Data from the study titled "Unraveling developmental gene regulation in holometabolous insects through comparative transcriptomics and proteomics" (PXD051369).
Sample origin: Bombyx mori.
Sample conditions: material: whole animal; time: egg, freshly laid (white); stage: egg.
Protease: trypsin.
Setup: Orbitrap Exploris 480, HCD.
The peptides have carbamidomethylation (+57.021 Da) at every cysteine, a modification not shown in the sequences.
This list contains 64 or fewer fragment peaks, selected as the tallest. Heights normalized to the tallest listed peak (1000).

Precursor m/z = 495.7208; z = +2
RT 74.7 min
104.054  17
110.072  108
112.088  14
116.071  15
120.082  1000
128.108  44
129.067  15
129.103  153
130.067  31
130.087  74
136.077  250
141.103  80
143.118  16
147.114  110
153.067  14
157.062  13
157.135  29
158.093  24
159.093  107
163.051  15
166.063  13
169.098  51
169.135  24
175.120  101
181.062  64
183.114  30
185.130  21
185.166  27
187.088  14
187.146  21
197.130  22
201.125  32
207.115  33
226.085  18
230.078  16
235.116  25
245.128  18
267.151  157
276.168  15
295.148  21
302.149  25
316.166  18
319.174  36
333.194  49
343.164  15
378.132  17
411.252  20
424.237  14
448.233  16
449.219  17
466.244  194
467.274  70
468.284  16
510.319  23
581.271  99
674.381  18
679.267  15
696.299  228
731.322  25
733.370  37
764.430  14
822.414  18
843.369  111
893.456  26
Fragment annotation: {"y1 +R": 175.12, "y3 +GS": 319.17, "y4 +F": 466.24, "y5 +D": 581.27, "y6 +D": 696.30, "y7 +F": 843.37, "b2 +FF": 295.15, "y1-NH3": 158.09, "y2-NH3": 245.13, "y3-NH3": 302.15, "y4-H2O": 448.23, "y4-NH3": 449.22, "y6-NH3": 679.27, "a2": 267.15, "internal-FDD": 378.13, "immonium R-NH3": 112.09, "immonium F": 120.08}
Best hit: FFDDFGSR (99%)
Explained intensity: 53% | Precursor neutral mass: 989.427 Da | Termini: one end was not made by the enzyme | Order not fixed by the main ion series: G6-S7